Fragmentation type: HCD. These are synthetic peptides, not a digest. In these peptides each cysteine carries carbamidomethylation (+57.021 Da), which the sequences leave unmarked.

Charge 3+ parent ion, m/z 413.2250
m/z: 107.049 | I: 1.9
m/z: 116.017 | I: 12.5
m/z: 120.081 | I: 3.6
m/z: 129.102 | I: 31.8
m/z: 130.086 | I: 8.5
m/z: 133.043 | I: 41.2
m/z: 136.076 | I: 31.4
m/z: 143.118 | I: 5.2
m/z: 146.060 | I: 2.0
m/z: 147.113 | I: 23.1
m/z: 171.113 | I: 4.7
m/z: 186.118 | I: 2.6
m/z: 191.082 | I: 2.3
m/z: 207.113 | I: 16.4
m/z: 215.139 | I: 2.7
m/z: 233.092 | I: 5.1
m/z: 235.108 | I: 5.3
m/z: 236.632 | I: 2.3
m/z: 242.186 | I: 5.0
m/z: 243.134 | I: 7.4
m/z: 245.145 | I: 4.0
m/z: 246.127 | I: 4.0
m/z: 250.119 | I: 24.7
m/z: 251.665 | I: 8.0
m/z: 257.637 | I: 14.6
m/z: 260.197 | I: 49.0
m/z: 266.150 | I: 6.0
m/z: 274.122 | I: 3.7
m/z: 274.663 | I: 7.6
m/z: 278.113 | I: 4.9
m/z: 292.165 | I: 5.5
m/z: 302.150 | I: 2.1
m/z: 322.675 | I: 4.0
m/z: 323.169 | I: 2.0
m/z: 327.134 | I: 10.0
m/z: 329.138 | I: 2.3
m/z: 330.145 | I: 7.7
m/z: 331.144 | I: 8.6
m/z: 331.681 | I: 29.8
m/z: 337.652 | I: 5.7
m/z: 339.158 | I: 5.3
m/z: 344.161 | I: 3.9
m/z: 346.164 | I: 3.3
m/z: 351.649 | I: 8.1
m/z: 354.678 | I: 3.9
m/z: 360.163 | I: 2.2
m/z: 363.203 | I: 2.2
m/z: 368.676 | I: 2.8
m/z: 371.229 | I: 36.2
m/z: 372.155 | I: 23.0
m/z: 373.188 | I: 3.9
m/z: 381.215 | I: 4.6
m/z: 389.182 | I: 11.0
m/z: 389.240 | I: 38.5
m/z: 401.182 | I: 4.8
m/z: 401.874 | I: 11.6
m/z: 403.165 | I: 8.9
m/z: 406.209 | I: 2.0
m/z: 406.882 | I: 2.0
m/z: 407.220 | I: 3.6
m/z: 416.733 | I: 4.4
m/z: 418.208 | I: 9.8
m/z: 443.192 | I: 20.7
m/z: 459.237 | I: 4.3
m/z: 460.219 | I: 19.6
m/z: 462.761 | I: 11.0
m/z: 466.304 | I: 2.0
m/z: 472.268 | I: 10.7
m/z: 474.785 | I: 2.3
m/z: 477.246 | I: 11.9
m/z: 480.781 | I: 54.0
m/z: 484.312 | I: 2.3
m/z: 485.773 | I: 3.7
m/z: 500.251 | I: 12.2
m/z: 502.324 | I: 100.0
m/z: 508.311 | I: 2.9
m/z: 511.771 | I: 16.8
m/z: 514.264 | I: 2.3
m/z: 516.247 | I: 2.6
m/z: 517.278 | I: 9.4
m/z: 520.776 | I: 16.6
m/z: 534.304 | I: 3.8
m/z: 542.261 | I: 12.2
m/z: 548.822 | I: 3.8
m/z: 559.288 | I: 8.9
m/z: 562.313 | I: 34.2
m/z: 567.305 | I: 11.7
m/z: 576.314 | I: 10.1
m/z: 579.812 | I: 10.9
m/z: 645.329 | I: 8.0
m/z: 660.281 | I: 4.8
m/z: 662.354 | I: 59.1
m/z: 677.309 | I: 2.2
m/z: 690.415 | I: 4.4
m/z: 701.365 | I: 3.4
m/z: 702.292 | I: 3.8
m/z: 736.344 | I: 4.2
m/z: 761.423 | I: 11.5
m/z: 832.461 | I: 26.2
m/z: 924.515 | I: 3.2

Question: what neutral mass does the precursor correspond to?
From (m/z − 1.00728) × 3 we get 1236.653 Da.

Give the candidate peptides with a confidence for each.
NYKAVCLELK [99%]

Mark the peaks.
{"y1-H2O": 129.102, "y1-NH3": 130.086, "imm(C(cam))": 133.043, "imm(Y)": 136.076, "internal-AV-CO": 143.118, "y1": 147.113, "internal-AV": 171.113, "y3-H2O^2+": 186.118, "internal-LE-CO": 215.139, "y2-H2O": 242.186, "internal-LE": 243.134, "internal-CL-CO": 246.127, "a2": 250.119, "y4^2+": 251.665, "y2": 260.197, "internal-CL": 274.122, "b2": 278.113, "internal-YK": 292.165, "y5-H2O^2+": 322.675, "y5-NH3^2+": 323.169, "internal-AVC": 331.144, "y5^2+": 331.681, "b6-NH3^2+": 360.163, "internal-YKA": 363.203, "b6^2+": 368.676, "y3-H2O": 371.229, "internal-VCL": 373.188, "y6^2+": 381.215, "b3-NH3": 389.182, "y3": 389.240, "internal-CLE": 403.165, "b3": 406.209, "parent-H2O^3+": 407.220, "y7^2+": 416.733, "b4-H2O": 459.237, "b4-NH3": 460.219, "y8-NH3^2+": 472.268, "b4": 477.246, "y8^2+": 480.781, "y4-H2O": 484.312, "y4": 502.324, "internal-CLEL": 516.247, "b5-NH3": 559.288, "y9^2+": 562.313, "b5": 576.314, "y5-NH3": 645.329, "y5": 662.354, "b6": 736.344, "y6": 761.423, "y7": 832.461}